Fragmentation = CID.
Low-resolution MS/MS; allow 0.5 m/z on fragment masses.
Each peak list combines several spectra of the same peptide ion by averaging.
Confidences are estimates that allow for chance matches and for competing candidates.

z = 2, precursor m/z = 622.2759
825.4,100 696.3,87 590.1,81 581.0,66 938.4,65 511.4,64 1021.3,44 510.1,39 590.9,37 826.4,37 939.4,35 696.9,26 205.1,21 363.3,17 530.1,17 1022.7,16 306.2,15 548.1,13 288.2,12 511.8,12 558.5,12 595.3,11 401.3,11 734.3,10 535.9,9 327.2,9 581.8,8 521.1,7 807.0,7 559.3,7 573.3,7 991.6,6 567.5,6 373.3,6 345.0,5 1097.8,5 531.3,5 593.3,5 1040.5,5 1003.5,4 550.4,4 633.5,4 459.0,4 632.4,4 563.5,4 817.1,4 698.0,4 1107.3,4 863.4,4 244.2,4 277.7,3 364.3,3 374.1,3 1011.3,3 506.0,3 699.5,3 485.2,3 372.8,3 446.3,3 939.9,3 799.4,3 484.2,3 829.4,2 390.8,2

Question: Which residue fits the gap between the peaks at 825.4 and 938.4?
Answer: Peak-to-peak difference 113.0; matches leucine or isoleucine (L/I), residue mass 113.1.

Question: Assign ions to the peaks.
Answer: 205.1 [b2], 288.2 [b3-H2O], 306.2 [b3], 363.3 [y3], 364.3 [y3 isotope], 401.3 [b4-H2O], 510.1 [y4], 530.1 [b5-H2O], 548.1 [b5], 696.3 [y5], 734.3 [b6], 825.4 [y6], 826.4 [y6 isotope], 863.4 [b7-H2O], 938.4 [y7], 939.4 [y7 isotope]

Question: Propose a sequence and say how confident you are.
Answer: M(ox)GTIEWM(ox)STR (prob. 99%)

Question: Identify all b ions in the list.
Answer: b2, b3, b5 and b6.

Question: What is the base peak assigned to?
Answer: The ion at m/z 825.4 is y6, corresponding to the last 6 residues (EWMSTR), charge 1+.